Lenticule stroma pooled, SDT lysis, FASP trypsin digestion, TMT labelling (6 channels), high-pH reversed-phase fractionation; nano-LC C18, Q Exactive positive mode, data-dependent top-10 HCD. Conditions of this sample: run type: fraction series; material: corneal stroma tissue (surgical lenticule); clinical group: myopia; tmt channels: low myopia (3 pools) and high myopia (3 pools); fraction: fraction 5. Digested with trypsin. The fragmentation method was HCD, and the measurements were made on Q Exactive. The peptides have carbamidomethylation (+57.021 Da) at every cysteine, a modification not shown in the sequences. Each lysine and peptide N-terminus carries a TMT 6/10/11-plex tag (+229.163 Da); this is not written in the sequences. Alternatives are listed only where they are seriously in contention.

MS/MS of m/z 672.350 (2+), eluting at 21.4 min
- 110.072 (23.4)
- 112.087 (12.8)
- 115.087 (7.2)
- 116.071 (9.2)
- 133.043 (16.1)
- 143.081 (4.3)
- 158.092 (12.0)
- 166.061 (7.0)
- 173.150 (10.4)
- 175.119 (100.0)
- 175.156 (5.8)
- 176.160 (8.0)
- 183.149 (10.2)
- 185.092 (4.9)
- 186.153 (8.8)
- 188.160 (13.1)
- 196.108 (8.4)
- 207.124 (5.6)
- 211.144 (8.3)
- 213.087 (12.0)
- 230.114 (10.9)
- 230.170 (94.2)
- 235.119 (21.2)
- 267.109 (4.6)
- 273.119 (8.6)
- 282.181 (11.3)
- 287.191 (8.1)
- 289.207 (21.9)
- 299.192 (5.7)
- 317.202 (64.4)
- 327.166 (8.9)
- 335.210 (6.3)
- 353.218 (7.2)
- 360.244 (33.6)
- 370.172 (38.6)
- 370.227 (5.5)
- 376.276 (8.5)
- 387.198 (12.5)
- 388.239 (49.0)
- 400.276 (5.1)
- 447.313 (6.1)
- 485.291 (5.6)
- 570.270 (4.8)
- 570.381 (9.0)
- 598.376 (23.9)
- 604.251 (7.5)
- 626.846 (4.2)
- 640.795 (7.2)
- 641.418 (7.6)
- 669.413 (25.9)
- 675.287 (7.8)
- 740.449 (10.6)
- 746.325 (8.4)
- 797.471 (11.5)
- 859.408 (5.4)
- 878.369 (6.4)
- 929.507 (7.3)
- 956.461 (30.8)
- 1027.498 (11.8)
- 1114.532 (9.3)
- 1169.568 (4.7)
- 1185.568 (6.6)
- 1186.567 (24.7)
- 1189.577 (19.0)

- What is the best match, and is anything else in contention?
  SAPLAAGCPDR
Probability: 0.99

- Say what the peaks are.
  112.087 (R-NH3 immonium), 115.087 (int. AA-CO), 133.043 (C(cam) immonium), 143.081 (int. AA), 158.092 (y1-NH3), 175.119 (y1), 183.149 (int. PL-CO), 185.092 (int. PD-CO), 211.144 (int. PL), 213.087 (int. PD), 230.170 (tag ion), 273.119 (y2-NH3), 282.181 (int. APL), 289.207 (a1), 317.202 (b1), 353.218 (int. APLA), 360.244 (a2), 370.172 (y3-NH3), 370.227 (b2-H2O), 387.198 (y3), 388.239 (b2), 485.291 (b3), 570.270 (int. PLAAGC), 570.381 (a4), 598.376 (b4), 604.251 (y5), 641.418 (a5), 669.413 (b5), 675.287 (y6), 740.449 (b6), 746.325 (y7), 797.471 (b7), 859.408 (y8), 956.461 (y9), 1027.498 (y10)

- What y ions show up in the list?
  y1, y3, y5, y6, y7, y8, y9 and y10.